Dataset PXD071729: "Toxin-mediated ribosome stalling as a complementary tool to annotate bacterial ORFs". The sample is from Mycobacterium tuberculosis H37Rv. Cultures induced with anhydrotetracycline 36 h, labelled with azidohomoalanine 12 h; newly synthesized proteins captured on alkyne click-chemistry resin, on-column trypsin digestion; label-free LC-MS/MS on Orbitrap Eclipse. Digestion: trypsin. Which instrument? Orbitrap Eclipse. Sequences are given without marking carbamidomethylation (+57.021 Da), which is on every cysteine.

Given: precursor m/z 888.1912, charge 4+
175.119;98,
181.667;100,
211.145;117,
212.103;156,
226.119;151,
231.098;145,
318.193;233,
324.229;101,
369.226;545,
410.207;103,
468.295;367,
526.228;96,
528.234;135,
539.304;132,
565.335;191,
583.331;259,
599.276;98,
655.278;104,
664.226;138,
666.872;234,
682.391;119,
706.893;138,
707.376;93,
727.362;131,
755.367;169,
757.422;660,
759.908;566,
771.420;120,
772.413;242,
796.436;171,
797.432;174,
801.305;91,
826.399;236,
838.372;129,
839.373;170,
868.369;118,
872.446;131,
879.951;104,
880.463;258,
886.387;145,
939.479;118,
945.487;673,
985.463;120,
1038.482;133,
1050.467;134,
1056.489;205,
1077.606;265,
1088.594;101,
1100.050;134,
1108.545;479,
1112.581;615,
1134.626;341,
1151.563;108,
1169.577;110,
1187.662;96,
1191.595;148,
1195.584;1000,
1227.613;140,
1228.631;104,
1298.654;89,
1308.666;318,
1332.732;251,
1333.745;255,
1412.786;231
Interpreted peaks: 175.12: y1; 226.12: int(GPA); 231.10: b2; 369.23: y3; 410.21: int(PSPQ); 468.30: y4; 526.23: int(PQNGE); 528.23: int(PVDSE); 539.30: y10(2+); 583.33: y5; 666.87: y13(2+); 682.39: y6; 772.41: y15(2+); 796.44: y7; 797.43: y7+i; 868.37: b9-18; 886.39: b9; 985.46: b10; 1038.48: b11-18; 1056.49: b11; 1077.61: y10; 1134.63: y11; 1151.56: b12-18; 1169.58: b12; 1332.73: y13; 1333.75: y13+i
Best match: TEPVDSEAGVALPSPQNGEQPNPTGPALNVDVPPR
Certainty: 90%
Mods: none
Formula: C152H241N43O55
Theoretical neutral mass: 3548.7383 Da
Mass error: -0.7 ppm
Explained intensity: 37%
From protein: Polyketide synthase Pks13 (pks13, I6X8D2)
Taxon: Mycobacterium tuberculosis
Stretches of unproven order: T1-E2, P3-G9, P13-Q20, P21-N22, P23-T24, P26-L28